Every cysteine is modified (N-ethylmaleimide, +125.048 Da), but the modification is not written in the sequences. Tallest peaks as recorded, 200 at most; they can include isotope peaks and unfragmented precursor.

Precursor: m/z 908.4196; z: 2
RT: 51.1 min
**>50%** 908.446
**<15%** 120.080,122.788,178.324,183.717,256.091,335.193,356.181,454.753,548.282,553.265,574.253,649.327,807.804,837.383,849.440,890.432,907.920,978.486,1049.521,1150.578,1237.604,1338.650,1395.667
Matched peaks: [(548.282, "y6"), (649.327, "y7"), (849.440, "y9"), (978.486, "y10"), (1049.521, "y11"), (1150.578, "y12"), (1237.604, "y13"), (1338.650, "y14"), (1395.667, "y15"), (256.091, "b3-H2O"), (120.080, "imm(F)")]
Peptide call: DSAFGTSTAESLTSGSAAR
Chance of being right: 99%
Monoisotopic mass: 1814.8282 Da
Precursor mass error: -2.0 ppm
Matched intensity: 37%
Bond coverage: 9 of 18
Protein match: BY PROTMAP: gi|472581657|gb|EMS19380.1| cell division control protein Cdc25 [Rhodosporidium toruloides NP11] gi|647398380|emb|CDR42239.1| RHTO0S06e11364g1_1 [Rhodosporidium toruloides] (FGENESH: predicted gene_3.636, A0A0K3C9C3)
Residues: 872-890
Observed mass: 1814.825 Da
Order taken from the database: D1-F4, S11-L12, S14-R19

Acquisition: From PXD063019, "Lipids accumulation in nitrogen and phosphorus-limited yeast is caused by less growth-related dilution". The study's record names Yarrowia lipolytica and Rhodotorula toruloides. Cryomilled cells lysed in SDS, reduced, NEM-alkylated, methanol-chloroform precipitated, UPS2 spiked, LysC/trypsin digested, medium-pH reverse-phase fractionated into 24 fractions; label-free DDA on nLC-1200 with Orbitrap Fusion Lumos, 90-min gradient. Sample details: strain: IFO0880; material: cells; method: label-free data-dependent acquisition, Orbitrap Fusion Lumos. The protease used was trypsin. Ions fragmented via HCD.